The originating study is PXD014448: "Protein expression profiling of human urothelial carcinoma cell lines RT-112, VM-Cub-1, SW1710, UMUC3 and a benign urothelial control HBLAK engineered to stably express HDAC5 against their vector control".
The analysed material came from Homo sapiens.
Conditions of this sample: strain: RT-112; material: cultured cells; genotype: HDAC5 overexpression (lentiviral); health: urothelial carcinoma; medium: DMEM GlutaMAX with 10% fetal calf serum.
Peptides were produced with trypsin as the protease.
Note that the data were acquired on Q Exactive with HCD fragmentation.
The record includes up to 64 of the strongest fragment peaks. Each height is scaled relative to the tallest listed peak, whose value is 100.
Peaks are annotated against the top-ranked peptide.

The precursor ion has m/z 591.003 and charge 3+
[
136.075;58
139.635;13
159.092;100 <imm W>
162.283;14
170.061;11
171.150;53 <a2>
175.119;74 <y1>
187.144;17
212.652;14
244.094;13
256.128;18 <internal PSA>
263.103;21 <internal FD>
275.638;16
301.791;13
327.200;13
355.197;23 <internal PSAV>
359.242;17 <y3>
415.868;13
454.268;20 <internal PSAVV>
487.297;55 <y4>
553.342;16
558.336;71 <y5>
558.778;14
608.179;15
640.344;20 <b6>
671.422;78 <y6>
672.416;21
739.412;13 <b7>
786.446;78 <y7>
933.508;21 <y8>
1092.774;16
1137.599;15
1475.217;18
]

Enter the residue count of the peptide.
Peptide length = 16 residues.

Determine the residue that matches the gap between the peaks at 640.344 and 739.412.
Peak-to-peak difference 99.068; matches valine (V), residue mass 99.068.

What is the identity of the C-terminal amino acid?
The residue is arginine (R).

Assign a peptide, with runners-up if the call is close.
VVWPSAVVFDLAQALR
Certainty: confident

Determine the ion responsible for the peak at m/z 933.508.
The ion observed at m/z 933.508 is y8. It represents the last 8 residues (FDLAQALR), charge 1+.

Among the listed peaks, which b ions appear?
b6 and b7.